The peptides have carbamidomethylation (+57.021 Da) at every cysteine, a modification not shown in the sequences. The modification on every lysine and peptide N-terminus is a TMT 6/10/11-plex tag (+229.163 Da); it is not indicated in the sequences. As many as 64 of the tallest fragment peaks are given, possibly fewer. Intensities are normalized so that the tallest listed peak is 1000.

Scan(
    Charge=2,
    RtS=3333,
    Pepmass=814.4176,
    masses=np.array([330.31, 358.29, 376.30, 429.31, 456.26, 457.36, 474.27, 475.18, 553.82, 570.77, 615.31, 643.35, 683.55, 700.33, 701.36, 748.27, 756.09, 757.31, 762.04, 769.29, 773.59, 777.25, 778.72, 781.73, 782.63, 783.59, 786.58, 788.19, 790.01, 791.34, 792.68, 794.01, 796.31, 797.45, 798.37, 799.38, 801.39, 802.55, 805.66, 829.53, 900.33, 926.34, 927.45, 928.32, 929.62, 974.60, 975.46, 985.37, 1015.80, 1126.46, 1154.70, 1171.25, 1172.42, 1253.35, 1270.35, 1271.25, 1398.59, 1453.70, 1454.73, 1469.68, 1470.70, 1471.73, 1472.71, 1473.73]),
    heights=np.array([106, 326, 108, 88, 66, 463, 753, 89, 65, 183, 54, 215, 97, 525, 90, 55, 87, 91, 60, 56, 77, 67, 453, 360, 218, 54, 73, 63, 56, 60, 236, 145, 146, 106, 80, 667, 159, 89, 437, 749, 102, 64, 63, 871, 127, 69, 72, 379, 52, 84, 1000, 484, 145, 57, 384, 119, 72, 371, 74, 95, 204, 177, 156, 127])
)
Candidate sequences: {"QVWGEVPEPSDR": 0.99}
Modifications: only the fixed ones
Calculated monoisotopic mass: 1626.8205 Da
Precursor mass error: +0.1 ppm
Share of listed intensity explained: 65%
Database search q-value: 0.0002
Residues whose order the peaks leave open: V6-E8, P9-D11
Fragment matches: 474.27 -> y4; 799.38 -> y7; 928.32 -> y8; 985.37 -> y9; 1171.25 -> y10; 1270.35 -> y11; 358.29 -> b1; 457.36 -> b2; 643.35 -> b3; 829.53 -> b5; 1154.70 -> b8; 1453.70 -> b11; 683.55 -> b4-NH3; 330.31 -> a1; 429.31 -> a2; 615.31 -> a3; 801.39 -> a5; 700.33 -> y6 or b4; 805.66 -> p-H2O 2+; 475.18 -> y4 M+1; 1172.42 -> y10 M+1; 1271.25 -> y11 M+1; 1454.73 -> b11 M+1

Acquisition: Source organism: Homo sapiens. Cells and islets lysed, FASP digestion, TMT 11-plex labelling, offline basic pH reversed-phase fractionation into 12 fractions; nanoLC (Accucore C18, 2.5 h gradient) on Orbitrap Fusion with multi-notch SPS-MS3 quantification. Sample details: run type: fraction series; material: hiPSC-derived pancreatic endocrine cells and adult pancreatic islets (mixed in TMT pool); extract: basic pH reversed-phase peptide fraction. The protease here was trypsin. These are CID spectra acquired on Orbitrap Fusion. The fragment scans are low resolution (about ±0.5 m/z).